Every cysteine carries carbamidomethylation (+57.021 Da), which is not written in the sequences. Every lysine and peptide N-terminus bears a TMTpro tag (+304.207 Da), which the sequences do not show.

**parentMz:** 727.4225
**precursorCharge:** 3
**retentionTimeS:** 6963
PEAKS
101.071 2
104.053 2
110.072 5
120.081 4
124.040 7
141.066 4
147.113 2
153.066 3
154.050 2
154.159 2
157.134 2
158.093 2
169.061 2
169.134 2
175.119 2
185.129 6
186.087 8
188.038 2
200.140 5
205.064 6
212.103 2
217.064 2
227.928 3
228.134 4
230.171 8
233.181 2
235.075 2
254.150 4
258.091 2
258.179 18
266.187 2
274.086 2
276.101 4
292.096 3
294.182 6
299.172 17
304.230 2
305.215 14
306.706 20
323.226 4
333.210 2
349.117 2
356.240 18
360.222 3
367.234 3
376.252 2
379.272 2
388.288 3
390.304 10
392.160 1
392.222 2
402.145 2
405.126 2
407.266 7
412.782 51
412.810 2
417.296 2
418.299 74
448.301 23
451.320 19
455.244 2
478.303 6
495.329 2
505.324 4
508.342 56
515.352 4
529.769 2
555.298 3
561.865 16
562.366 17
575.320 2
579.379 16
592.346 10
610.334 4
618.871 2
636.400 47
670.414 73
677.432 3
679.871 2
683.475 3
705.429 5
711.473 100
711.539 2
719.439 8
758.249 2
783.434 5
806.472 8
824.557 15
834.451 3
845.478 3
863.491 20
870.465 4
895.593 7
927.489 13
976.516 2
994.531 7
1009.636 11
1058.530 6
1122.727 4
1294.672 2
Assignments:
* 451.320 = y1
* 508.342 = y2
* 579.379 = y3
* 636.400 = y4
* 783.434 = y5
* 392.222 = y5^2+
* 870.465 = y6
* 927.489 = y7
* 1058.530 = y8
* 529.769 = y8^2+
* 418.299 = b1
* 515.352 = b2
* 711.473 = b4
* 824.557 = b5
* 895.593 = b6
* 1009.636 = b7
* 1122.727 = b8
* 719.439 = y5-CH4SO
* 360.222 = y5-CH4SO^2+
* 806.472 = y6-CH4SO
* 863.491 = y7-CH4SO
* 455.244 = y7-H2O^2+
* 994.531 = y8-CH4SO
* 390.304 = a1
* 683.475 = a4
* 157.134 = LA-CO internal
* 158.093 = AN-CO internal
* 185.129 = LA internal
* 186.087 = AN internal
* 200.140 = NL-CO internal
* 205.064 = M(+15.99)G internal
* 217.064 = SM(+15.99)-H2O internal
* 228.134 = NL internal
* 235.075 = SM(+15.99) internal
* 258.091 = MGS-H2O internal
* 274.086 = GSM(+15.99)-H2O internal
* 276.101 = MGS internal
* 292.096 = GSM(+15.99) internal
* 294.182 = PPV internal
* 299.172 = LAN internal
* 349.117 = GSM(+15.99)G internal
* 407.266 = PPVL internal
* 478.303 = PPVLA internal
* 592.346 = PPVLAN internal
* 104.053 = imm. M
* 305.215 = cleaved tag
Possible identities:
1. LPPVLANLMGSM(+15.99)GAGK [0.99]
Mods: oxidation on M12; Molecular formula: C84[13C]14H168N20[15N]4O26S2; Theoretical neutral mass: 2179.2354 Da; Precursor mass error: +4.7 ppm; Bonds covered: 14 of 15; Observed mass: 2179.246 Da

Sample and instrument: Digestion enzyme: trypsin. Tandem mass spectra were obtained by HCD.